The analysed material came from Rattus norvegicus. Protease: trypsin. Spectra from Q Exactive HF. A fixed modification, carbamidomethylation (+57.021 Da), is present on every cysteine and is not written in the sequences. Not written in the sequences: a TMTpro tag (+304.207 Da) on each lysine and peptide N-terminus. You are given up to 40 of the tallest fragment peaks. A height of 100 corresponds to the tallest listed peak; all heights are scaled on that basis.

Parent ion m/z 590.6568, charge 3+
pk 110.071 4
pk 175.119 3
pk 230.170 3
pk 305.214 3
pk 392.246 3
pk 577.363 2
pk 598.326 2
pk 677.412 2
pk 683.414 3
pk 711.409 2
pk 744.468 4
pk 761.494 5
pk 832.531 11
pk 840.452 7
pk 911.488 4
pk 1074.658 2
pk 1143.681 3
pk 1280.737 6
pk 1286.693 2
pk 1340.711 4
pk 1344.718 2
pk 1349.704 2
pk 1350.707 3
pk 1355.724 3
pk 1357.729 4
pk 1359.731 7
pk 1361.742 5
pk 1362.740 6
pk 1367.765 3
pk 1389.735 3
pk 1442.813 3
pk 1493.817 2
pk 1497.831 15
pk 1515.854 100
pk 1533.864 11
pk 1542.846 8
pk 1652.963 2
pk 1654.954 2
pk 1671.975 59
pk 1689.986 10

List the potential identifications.
SHS[Phospho]LEAPGKR
How sure: near certain, 98%

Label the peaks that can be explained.
H immonium at 110.071, y1 at 175.119, whole tag at 305.214, b1 at 392.246, b3-H3PO4 at 598.326, b4-H3PO4 at 711.409, y4-NH3 at 744.468, y4 at 761.494, y5 at 832.531, b5-H3PO4 at 840.452, b6-H3PO4 at 911.488, y7 at 1074.658, y8-H3PO4 at 1143.681, y9-H3PO4 at 1280.737

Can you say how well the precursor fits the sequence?
Computed m/z 590.6567, giving +0.2 ppm error.